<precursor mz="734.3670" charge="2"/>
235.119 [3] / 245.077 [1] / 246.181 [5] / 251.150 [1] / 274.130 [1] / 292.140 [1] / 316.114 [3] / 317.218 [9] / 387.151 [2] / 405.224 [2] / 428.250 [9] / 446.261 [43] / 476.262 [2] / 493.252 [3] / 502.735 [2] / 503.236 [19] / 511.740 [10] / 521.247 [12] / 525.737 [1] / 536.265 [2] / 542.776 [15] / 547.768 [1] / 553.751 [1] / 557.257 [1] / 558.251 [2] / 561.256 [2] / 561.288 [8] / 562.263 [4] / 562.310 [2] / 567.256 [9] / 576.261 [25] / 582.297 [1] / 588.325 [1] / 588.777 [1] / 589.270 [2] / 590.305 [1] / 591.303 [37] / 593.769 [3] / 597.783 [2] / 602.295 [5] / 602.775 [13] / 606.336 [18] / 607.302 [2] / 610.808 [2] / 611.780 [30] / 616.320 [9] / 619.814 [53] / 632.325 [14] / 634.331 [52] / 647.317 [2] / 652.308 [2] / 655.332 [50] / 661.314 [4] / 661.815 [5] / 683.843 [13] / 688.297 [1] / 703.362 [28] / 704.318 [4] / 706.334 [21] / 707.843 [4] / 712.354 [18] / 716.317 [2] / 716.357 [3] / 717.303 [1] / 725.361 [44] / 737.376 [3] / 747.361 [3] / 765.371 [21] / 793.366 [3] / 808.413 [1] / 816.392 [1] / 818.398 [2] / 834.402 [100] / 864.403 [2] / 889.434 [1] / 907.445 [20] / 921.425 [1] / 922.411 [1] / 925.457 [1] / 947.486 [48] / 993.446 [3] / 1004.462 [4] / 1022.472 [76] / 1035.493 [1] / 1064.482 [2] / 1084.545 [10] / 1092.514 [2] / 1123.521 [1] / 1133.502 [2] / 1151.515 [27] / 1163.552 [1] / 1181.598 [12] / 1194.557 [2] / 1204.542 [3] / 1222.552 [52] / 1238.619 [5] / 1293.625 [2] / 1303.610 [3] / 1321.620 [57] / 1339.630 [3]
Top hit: TGAGPHIMAADEAVK
ID confidence: very strong, 99%
Modified residues: none
Formula: C62H102N18O21S
Bonds covered: 14 of 14
Labelled peaks:
246.181 y2
317.218 y3
446.261 y4
561.288 y5
632.325 y6
703.362 y7
834.402 y8
947.486 y9
1084.545 y10
542.776 y10++
1181.598 y11
591.303 y11++
1238.619 y12
619.814 y12++
655.332 y13++
683.843 y14++
521.247 b6
634.331 b7
765.371 b8
907.445 b10
1022.472 b11
511.740 b11++
1151.515 b12
576.261 b12++
1222.552 b13
611.780 b13++
1321.620 b14
661.314 b14++
428.250 y4-H2O
816.392 y8-H2O
582.297 y11-H2O++
610.808 y12-H2O++
503.236 b6-H2O
616.320 b7-H2O
747.361 b8-H2O
818.398 b9-H2O
889.434 b10-H2O
1004.462 b11-H2O
502.735 b11-H2O++
1133.502 b12-H2O
567.256 b12-H2O++
1204.542 b13-H2O
602.775 b13-H2O++
1303.610 b14-H2O
652.308 b14-H2O++
493.252 a6
606.336 a7
737.376 a8
1123.521 a12
1194.557 a13
1293.625 a14
725.361 prec-H2O++
235.119 internal PH
245.077 internal DE
251.150 internal HI
292.140 internal GPH
316.114 internal ADE
387.151 internal AADE
405.224 internal GPHI
661.815 b14++ isotope

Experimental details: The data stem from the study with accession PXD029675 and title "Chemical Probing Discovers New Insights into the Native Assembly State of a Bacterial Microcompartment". Material from Salmonella enterica subsp. enterica serovar Typhimurium str. LT2 was analysed. The sample: strain: LT2; treatment: DSSO cross-linker. The peptides come from proteins digested with trypsin. Instrument used: Orbitrap Fusion Lumos. Fragmentation used: CID.